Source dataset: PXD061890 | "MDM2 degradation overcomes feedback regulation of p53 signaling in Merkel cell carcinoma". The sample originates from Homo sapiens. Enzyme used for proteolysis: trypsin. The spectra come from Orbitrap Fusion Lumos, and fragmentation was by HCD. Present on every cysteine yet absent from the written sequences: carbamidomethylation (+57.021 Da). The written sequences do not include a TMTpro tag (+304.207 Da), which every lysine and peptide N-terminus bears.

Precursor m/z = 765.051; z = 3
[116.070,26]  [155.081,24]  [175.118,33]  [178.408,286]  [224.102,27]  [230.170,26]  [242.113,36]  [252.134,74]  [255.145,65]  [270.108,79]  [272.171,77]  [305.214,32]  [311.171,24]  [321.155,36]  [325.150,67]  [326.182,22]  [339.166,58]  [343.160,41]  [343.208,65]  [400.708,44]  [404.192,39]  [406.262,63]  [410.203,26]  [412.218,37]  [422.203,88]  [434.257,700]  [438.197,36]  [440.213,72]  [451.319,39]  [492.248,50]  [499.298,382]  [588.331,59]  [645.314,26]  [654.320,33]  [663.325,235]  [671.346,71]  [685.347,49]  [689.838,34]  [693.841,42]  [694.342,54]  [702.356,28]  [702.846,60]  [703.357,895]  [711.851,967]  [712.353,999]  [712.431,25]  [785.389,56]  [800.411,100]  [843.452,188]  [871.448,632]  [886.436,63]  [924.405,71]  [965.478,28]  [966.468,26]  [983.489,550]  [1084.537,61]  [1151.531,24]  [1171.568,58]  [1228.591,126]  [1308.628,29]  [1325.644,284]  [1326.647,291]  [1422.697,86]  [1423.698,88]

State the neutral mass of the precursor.
2292.131 Da; that is (m/z − 1.00728) times 3.

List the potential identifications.
EPGDPAPPGSTPTNGDGVAPR
Certainty: almost certain

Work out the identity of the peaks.
155.081	internal PG
175.118	y(1)
224.102	internal PGS-H2O
242.113	internal PGS
252.134	internal PPG
255.145	y(2)-NH3
270.108	internal PGD
272.171	y(2)
305.214	tag ion
326.182	y(3)-NH3
339.166	internal PPGS
343.160	internal PGST
343.208	y(3)
406.262	a(1)
434.257	b(1)
438.197	internal PGDPA
440.213	internal PPGST
492.248	y(10) 2+
499.298	y(5)
588.331	b(3)
654.320	y(7)-NH3
663.325	y(14) 2+
671.346	y(7)
685.347	b(4)-H2O
702.846	y(15)-H2O 2+
703.357	b(4)
711.851	y(15) 2+
712.353	y(15) 2+ isotope
785.389	y(8)
800.411	b(5)
843.452	a(6)
871.448	b(6)
886.436	y(9)
965.478	y(10)-H2O
966.468	y(10)-NH3
983.489	y(10)
1084.537	y(11)
1171.568	y(12)
1228.591	y(13)
1325.644	y(14)
1326.647	y(14) isotope
1422.697	y(15)
1423.698	y(15) isotope

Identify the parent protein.
Zinc finger protein 385A (ZNF385A, Q96PM9), residues 119 to 139.